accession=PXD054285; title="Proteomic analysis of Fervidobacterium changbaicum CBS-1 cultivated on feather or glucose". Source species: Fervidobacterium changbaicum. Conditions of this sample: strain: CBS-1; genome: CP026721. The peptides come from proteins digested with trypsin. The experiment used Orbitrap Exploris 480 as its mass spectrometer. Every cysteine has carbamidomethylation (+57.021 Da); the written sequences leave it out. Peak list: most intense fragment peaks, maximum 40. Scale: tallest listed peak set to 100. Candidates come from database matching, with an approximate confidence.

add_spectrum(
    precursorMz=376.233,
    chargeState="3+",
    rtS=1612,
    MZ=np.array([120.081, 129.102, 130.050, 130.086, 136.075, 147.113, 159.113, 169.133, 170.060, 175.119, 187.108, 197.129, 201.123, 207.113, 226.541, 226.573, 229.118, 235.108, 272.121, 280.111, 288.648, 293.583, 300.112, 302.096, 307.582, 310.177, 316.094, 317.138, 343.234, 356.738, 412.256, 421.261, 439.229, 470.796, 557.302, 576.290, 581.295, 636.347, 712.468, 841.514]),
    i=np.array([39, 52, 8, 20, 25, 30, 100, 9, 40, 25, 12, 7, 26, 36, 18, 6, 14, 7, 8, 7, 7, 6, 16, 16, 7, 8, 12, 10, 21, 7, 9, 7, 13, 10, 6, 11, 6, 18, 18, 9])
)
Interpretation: SVVEAAKVPVK
Assignment confidence: 0.99
Calculated monoisotopic mass: 1125.6758 Da
Share of listed intensity explained: 42%
Protein match: Deoxyribose-phosphate aldolase (deoC, A0AAE6CE96)
Residues: 140-150
Species: Fervidobacterium changbaicum
Measured neutral mass: 1125.677 Da
Order taken from the database: S1-V2, A5-V8, P9-V10
Fragment matches: 129.102 = y1-H2O, 130.086 = y1-NH3, 147.113 = y1, 159.113 = a2, 187.108 = b2, 343.234 = y3, 356.738 = y7++, 412.256 = y8-H2O++, 421.261 = y8++, 470.796 = y9++, 712.468 = y7, 841.514 = y8